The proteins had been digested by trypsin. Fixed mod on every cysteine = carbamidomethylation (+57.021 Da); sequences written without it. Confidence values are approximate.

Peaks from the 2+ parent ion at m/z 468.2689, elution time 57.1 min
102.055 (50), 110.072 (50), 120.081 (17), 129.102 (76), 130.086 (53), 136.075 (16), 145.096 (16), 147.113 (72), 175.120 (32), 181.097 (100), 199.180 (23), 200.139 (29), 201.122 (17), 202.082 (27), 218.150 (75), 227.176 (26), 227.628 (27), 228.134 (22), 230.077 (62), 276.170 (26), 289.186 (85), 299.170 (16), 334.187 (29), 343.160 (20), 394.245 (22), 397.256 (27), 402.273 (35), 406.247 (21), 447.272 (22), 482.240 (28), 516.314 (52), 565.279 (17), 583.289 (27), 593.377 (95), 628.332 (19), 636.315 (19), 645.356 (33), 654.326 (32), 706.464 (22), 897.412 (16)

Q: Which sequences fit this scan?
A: NDLPVHLK
Confidence: 95%

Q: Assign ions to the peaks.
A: 110.072: immonium H, 129.102: y(1)-18, 130.086: y(1)-17, 147.113: y(1), 202.082: a(2), 230.077: b(2), 334.187: int PVH, 343.160: b(3), 397.256: y(3), 447.272: int LPVH, 593.377: y(5), 706.464: y(6)

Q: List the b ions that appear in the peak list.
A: b2 and b3.

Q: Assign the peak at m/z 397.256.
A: Ion y(3) is the peak at m/z 397.256: the last 3 residues (HLK), charge 1+.

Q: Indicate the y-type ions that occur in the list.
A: y1, y3, y5 and y6.